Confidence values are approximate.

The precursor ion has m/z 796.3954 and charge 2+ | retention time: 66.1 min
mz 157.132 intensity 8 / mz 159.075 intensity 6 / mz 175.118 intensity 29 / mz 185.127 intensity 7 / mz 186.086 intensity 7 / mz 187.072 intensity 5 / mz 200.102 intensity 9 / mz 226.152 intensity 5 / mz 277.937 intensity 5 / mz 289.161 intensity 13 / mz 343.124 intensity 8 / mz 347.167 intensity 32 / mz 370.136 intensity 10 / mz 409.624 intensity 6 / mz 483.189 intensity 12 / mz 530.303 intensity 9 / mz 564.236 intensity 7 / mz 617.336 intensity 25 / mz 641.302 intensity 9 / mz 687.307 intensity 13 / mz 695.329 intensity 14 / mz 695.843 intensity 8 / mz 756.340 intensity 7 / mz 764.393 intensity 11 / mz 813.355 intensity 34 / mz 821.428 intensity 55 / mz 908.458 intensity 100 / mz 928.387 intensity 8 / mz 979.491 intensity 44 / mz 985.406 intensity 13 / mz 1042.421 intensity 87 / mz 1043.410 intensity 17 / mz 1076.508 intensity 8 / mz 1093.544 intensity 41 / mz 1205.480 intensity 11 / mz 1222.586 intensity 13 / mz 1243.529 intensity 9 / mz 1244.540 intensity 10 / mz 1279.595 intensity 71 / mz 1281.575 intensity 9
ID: IAQGENASGFSQINR
Assignment confidence: high, 99%
Molecular formula: C66H106N22O24 | Monoisotopic mass: 1590.7750 Da | Mass error: +0.8 ppm | Bonds covered: 12 of 14 | From protein: NolG efflux transporter (B9G79_10045, A0A1Z3N8S7) | Position in protein: 787-801 | Organism: Bdellovibrio bacteriovorus | Observed mass: 1590.776 Da
Fragment assignments:
175.12 y1
289.16 y2
530.30 y4
617.34 y5
764.39 y6
821.43 y7
908.46 y8
979.49 y9
1093.54 y10
1222.59 y11
1279.60 y12
185.13 b2
1076.51 y10-NH3
695.33 y13-H2O++
157.13 a2
159.08 int. AS
186.09 int. QG
187.07 int. GE
200.10 int. AQ

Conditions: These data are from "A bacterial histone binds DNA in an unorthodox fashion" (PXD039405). Sample conditions: organism: Bdellovibrio bacteriovorus; material: cells; extract: whole cell extract; method: Q Exactive, HCD, 120 min gradient. Peptides were produced with trypsin as the protease. The peptide ions were fragmented by HCD.